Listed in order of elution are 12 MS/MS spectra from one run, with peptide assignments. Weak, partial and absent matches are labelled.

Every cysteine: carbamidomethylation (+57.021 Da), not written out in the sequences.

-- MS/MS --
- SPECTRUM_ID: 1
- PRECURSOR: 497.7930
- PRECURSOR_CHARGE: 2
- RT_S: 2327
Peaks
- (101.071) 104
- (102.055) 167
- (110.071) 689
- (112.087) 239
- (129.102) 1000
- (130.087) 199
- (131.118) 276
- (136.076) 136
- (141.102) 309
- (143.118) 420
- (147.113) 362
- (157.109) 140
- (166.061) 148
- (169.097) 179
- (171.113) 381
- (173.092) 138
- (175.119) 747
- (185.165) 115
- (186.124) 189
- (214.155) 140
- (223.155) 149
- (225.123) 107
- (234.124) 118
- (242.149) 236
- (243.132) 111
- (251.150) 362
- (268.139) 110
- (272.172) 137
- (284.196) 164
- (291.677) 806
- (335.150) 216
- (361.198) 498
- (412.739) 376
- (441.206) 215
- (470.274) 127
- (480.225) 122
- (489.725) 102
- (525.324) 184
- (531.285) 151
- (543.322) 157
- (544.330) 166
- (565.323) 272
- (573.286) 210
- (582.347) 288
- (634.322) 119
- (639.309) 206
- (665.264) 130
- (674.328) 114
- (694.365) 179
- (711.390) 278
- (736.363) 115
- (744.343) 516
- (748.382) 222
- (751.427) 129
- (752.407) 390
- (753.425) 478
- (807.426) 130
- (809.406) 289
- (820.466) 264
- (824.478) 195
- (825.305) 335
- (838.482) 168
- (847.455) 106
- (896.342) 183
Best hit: AVIEGPPRR - 0.75
Labelled peaks: 175.119 (y1), 525.324 (y4), 582.347 (y5), 291.677 (y5++), 711.390 (y6), 824.478 (y7), 412.739 (y7++), 171.113 (b2), 284.196 (b3), 820.466 (b8), 157.109 (y1-H2O), 565.323 (y5-NH3), 694.365 (y6-NH3), 143.118 (a2), 102.055 (immonium E), 112.087 (immonium R-NH3)

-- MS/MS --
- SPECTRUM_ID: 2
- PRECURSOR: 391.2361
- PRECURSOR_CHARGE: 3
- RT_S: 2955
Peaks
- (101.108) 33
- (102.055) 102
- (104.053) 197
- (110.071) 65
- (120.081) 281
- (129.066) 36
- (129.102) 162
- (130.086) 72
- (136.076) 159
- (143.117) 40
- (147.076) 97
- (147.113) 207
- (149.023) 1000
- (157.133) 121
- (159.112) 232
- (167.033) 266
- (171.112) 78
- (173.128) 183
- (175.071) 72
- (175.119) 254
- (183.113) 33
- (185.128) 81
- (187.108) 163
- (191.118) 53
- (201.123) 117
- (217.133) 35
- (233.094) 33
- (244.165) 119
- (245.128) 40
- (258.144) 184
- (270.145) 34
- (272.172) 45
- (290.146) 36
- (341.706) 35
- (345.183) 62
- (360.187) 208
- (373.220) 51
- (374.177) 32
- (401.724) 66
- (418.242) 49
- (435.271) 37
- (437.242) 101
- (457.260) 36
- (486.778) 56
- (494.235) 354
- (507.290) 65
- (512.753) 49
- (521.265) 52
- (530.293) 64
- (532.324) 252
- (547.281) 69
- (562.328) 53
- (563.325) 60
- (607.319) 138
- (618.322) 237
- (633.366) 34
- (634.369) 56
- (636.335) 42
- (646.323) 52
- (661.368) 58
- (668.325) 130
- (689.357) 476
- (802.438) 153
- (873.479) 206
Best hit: unassigned
Some peaks fit a peptide that may have been co-isolated: ISVAIAAEKDR/3 at m/z 391.56, with 175.119 (y1), 201.123 (b2), 290.146 (y2), 418.242 (y3), 547.281 (y4), 618.322 (y5), 689.357 (y6), 802.438 (y7), 873.479 (y8)

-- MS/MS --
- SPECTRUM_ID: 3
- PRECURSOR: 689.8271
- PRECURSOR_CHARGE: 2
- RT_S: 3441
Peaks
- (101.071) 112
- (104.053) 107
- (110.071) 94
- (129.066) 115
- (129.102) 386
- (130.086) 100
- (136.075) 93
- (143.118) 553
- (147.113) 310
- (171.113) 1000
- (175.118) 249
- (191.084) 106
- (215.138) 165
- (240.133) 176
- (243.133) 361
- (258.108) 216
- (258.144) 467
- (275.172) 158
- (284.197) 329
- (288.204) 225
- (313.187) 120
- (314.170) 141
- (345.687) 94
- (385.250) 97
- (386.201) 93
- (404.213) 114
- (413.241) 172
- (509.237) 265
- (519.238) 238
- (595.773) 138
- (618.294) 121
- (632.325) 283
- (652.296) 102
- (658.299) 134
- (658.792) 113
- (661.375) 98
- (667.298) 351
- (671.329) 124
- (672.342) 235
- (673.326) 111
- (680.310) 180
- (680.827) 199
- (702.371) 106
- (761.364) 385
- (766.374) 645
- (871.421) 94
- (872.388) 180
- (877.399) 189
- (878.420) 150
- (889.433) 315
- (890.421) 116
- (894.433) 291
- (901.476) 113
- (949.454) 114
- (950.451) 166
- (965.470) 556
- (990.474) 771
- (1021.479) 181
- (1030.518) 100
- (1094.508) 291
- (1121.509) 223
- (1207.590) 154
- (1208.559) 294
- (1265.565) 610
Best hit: IGSMTQELDEQK - 0.99
Labelled peaks: 147.113 (y1), 275.172 (y2), 404.213 (y3), 519.238 (y4), 632.325 (y5), 761.364 (y6), 889.433 (y7), 990.474 (y8), 1121.509 (y9), 1265.565 (y11), 171.113 (b2), 258.144 (b3), 618.294 (b6), 129.102 (y1-H2O), 130.086 (y1-NH3), 386.201 (y3-H2O), 871.421 (y7-H2O), 872.388 (y7-NH3), 595.773 (y10-H2O++), 240.133 (b3-H2O), 143.118 (a2), 680.827 (parent-H2O++), 215.138 (internal-EL-CO), 243.133 (internal-EL), 258.108 (internal-QE), 101.071 (immonium Q), 104.053 (immonium M)
Probably co-isolated: AVLEAQGSIM(+15.99)TNK/2 at m/z 689.36, with 284.197 (b3), 413.241 (b4), 509.237 (y4), 766.374 (y7), 894.433 (y8), 965.470 (y9), 1094.508 (y10), 1207.590 (y11)

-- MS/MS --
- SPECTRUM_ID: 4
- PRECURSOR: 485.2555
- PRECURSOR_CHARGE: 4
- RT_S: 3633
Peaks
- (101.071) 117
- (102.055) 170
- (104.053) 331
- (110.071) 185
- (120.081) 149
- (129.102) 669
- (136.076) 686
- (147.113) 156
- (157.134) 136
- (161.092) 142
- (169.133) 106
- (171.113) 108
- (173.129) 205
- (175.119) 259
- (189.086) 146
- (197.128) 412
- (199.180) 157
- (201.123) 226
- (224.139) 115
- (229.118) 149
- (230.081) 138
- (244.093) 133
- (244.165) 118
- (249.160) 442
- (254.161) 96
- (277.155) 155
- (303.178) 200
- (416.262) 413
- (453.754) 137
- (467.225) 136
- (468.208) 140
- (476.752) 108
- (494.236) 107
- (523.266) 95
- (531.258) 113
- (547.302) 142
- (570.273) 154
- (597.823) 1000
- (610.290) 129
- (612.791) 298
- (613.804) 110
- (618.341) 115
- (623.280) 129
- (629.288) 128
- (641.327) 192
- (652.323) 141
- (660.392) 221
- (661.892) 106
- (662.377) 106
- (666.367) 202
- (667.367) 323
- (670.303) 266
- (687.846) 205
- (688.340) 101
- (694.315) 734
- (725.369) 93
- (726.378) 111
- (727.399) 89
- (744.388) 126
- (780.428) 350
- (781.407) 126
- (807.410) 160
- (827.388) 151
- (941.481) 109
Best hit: QLENMKPRPPEAMLQR - 0.98
Labelled peaks: 175.119 (y1), 303.178 (y2), 416.262 (y3), 547.302 (y4), 618.341 (y5), 941.481 (y8), 597.823 (y10++), 727.399 (y12++), 224.139 (b2-H2O), 467.225 (b4-H2O), 468.208 (b4-NH3), 652.323 (b11-NH3++), 687.846 (b12-NH3++), 101.071 (a1), 102.055 (immonium E), 104.053 (immonium M)

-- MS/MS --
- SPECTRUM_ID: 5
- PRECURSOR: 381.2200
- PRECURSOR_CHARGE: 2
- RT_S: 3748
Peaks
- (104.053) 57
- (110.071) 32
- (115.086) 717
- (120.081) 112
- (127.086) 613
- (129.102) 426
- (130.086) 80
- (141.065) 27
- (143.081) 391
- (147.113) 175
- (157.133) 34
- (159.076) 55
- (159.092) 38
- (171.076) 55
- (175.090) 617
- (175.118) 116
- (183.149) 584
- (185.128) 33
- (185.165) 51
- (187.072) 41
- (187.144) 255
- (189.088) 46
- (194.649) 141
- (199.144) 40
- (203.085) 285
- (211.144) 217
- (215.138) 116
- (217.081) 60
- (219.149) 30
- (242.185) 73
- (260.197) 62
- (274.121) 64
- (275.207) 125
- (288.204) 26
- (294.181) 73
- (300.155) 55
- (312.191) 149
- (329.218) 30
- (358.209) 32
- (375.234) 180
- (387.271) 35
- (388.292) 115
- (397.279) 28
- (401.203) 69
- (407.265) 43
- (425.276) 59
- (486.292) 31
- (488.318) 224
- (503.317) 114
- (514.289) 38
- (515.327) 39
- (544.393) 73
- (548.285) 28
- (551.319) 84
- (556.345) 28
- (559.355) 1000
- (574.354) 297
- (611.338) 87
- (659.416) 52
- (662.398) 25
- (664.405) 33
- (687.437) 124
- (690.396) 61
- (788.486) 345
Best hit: AMALSLR - 0.95
Labelled peaks: 175.118 (y1), 288.204 (y2), 375.234 (y3), 488.318 (y4), 559.355 (y5), 690.396 (y6), 203.085 (b2), 274.121 (b3), 358.209 (y3-NH3), 175.090 (a2), 104.053 (immonium M)
Probably co-isolated: AAPLTIADLKK/3 at m/z 380.90, with 143.081 (b2), 147.113 (y1), 275.207 (y2), 388.292 (y3), 503.317 (y4), 574.354 (y5), 687.437 (y6), 788.486 (y7)

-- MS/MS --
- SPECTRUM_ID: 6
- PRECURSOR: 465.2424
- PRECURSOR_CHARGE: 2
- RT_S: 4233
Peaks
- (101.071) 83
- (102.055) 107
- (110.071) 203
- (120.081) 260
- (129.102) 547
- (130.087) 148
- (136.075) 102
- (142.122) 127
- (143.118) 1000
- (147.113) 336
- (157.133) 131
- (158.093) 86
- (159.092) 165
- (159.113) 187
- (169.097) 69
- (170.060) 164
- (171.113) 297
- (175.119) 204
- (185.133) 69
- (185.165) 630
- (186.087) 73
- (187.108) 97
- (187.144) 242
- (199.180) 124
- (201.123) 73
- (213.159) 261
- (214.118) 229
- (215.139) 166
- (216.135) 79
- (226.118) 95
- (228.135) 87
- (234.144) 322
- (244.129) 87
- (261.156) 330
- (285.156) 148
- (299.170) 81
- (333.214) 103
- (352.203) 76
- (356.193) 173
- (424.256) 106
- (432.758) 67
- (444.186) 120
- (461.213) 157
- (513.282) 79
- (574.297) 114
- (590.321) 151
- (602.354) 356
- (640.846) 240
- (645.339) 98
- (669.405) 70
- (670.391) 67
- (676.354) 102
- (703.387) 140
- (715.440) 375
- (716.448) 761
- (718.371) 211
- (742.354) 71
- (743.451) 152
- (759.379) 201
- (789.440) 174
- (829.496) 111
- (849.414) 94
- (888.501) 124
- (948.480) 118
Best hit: GINADVNAR - 0.55
Labelled peaks: 175.119 (y1), 574.297 (y5), 645.339 (y6), 759.379 (y7), 171.113 (b2), 285.156 (b3), 356.193 (b4), 158.093 (y1-NH3), 742.354 (y7-NH3), 143.118 (a2)
Probably co-isolated: LTGPHVLDEVVSK/3 at m/z 465.26, with 147.113 (y1), 215.139 (b2), 234.144 (y2), 333.214 (y3), 676.354 (y6), 789.440 (y7), 888.501 (y8)

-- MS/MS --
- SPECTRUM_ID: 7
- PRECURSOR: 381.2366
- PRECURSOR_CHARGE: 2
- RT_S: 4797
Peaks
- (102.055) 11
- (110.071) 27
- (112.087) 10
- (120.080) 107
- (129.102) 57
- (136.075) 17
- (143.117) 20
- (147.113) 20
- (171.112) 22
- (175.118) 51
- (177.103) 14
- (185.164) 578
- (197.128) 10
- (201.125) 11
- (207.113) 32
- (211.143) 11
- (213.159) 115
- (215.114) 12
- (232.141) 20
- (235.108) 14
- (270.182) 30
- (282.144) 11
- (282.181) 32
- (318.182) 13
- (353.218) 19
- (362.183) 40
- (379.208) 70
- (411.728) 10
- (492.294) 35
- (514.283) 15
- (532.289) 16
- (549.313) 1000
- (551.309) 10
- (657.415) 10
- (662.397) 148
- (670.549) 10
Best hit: VIGLFGR - 0.98
Labelled peaks: 175.118 (y1), 232.141 (y2), 379.208 (y3), 492.294 (y4), 549.313 (y5), 662.397 (y6), 213.159 (b2), 270.182 (b3), 215.114 (y2-NH3), 362.183 (y3-NH3), 532.289 (y5-NH3), 185.164 (a2), 143.117 (internal-IG-CO), 171.112 (internal-IG), 318.182 (internal-GLF), 112.087 (immonium R-NH3), 120.080 (immonium F)

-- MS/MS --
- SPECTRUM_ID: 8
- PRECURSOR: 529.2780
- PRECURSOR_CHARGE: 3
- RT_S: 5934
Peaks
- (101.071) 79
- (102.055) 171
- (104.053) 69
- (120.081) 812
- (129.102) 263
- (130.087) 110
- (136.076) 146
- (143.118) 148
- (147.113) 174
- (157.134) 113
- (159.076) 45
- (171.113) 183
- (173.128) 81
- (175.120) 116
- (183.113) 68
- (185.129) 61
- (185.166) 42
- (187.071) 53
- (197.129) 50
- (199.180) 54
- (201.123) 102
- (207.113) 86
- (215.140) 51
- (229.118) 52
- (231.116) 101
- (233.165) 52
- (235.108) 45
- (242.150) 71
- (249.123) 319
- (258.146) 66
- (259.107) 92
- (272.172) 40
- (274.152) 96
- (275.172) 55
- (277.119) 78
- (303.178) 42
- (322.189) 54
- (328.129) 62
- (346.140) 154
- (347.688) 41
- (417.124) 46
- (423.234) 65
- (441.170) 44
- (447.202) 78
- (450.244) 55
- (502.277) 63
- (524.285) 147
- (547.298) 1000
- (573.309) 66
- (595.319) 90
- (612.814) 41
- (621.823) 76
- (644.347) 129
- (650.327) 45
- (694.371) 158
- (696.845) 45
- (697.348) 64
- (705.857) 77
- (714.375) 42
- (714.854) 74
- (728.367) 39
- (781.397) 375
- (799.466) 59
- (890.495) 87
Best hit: unassigned

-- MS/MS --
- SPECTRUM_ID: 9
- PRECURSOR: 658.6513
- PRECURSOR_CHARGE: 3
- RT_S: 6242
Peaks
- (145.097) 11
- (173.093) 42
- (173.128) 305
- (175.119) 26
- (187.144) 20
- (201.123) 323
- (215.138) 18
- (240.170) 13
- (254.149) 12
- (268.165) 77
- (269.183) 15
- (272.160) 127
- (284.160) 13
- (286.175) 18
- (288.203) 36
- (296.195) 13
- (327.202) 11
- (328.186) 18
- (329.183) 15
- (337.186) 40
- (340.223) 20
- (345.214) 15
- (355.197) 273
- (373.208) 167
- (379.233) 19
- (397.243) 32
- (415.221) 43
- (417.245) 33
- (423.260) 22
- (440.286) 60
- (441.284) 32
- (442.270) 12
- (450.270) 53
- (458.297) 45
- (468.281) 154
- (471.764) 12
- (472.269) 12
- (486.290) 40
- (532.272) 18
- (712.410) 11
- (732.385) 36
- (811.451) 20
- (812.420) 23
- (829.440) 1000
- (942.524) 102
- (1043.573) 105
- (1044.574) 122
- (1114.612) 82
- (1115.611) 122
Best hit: unknown
Some peaks fit a peptide that may have been co-isolated: SLATLPSLDELR/2 at m/z 657.87, with 175.119 (y1), 201.123 (b2), 272.160 (b3), 288.203 (y2), 373.208 (b4), 417.245 (y3), 486.290 (b5), 532.272 (y4), 732.385 (y6), 829.440 (y7), 942.524 (y8), 1043.573 (y9), 1114.612 (y10)

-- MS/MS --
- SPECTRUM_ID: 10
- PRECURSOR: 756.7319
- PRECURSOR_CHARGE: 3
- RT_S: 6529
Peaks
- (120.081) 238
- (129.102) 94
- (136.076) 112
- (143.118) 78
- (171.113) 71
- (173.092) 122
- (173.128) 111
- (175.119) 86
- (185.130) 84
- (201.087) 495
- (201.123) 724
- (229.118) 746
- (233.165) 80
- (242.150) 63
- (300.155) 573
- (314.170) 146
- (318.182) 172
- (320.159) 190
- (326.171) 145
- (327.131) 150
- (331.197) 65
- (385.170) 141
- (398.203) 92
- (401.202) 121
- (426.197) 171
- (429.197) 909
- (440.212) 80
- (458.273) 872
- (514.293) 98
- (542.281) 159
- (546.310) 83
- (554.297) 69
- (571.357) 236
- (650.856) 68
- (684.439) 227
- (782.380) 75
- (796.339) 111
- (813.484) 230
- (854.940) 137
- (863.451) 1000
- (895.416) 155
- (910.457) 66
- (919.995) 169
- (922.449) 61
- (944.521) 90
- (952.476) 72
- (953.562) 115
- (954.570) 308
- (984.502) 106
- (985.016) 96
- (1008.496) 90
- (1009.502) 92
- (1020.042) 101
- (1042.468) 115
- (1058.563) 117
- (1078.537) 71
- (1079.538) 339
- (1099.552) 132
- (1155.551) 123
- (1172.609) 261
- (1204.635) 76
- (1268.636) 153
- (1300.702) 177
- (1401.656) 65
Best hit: no reliable match
Some peaks fit a peptide that may have been co-isolated: DLAEIPDNVKNNMEIIPVSR/3 at m/z 756.40, with 175.119 (y1), 229.118 (b2), 300.155 (b3), 429.197 (b4), 458.273 (y4), 542.281 (b5), 571.357 (y5), 684.439 (y6), 813.484 (y7), 944.521 (y8), 1058.563 (y9), 1172.609 (y10), 1300.702 (y11)

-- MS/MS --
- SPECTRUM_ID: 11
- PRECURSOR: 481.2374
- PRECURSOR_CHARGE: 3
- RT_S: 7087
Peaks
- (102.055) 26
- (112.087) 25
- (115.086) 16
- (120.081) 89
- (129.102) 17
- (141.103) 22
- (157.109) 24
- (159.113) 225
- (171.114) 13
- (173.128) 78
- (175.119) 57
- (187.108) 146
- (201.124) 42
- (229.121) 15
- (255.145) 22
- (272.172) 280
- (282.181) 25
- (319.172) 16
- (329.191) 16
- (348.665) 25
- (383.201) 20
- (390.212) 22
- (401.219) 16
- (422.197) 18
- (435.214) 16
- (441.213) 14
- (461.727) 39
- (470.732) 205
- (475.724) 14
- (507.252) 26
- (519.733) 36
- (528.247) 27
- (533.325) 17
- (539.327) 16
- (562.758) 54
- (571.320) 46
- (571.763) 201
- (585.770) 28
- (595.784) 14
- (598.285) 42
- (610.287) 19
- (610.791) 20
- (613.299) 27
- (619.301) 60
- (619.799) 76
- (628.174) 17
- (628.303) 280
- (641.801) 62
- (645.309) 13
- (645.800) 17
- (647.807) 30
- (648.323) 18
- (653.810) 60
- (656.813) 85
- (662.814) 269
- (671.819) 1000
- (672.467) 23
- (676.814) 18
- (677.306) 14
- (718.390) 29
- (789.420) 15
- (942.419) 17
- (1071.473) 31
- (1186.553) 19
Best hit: VSITYRYDDGPR - 0.80
Labelled peaks: 175.119 (y1), 272.172 (y2), 329.191 (y3), 571.763 (y9++), 628.303 (y10++), 671.819 (y11++), 187.108 (b2), 585.770 (b10++), 157.109 (y1-H2O), 255.145 (y2-NH3), 562.758 (y9-H2O++), 619.301 (y10-H2O++), 619.799 (y10-NH3++), 662.814 (y11-H2O++), 282.181 (b3-H2O), 159.113 (a2), 173.128 (internal-SI-CO), 201.124 (internal-SI), 112.087 (immonium R-NH3)

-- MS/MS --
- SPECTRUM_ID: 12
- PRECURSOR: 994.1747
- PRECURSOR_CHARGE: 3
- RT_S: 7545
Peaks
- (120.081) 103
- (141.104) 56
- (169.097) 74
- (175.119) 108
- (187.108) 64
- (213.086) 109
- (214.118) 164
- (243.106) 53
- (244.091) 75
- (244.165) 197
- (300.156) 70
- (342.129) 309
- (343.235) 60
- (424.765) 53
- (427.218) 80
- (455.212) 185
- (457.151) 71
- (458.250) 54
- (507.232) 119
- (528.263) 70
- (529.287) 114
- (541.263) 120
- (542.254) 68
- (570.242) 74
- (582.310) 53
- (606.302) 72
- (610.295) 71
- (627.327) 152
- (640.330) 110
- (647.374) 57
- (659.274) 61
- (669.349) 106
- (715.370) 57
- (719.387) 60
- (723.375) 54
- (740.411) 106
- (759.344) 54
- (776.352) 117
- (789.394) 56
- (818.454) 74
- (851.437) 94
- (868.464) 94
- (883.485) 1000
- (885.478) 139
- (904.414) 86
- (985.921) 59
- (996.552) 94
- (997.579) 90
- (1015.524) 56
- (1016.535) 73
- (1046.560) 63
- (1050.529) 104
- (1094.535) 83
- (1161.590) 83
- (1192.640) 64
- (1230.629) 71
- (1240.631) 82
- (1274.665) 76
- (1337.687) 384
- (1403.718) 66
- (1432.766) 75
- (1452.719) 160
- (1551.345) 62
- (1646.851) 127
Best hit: VNLNWLQFGTGNALDPDELPASVADVPK - 0.90
Labelled peaks: 244.165 (y2), 343.235 (y3), 883.485 (y9), 1240.631 (y12), 1337.687 (y13), 669.349 (y13++), 1452.719 (y14), 214.118 (b2), 627.327 (b5), 740.411 (b6), 868.464 (b7), 1015.524 (b8), 1230.629 (b11), 610.295 (b5-NH3), 723.375 (b6-NH3), 851.437 (b7-NH3), 169.097 (internal-PA), 187.108 (internal-SV), 213.086 (internal-DP), 243.106 (internal-GNA), 300.156 (internal-ALD), 342.129 (internal-PDE), 455.212 (internal-PDEL), 541.263 (internal-PASVAD), 120.081 (immonium F)

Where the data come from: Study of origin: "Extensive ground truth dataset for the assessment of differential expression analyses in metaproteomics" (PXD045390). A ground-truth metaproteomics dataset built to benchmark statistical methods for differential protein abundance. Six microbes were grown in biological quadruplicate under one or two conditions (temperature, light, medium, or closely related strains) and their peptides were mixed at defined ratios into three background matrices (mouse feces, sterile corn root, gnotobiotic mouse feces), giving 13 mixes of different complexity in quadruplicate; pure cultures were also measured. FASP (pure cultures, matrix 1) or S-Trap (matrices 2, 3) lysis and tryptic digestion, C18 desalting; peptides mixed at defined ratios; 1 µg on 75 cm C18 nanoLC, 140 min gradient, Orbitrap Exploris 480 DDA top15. Proteins were cut into peptides with trypsin. Fragmentation by HCD; spectra measured on Orbitrap Exploris 480.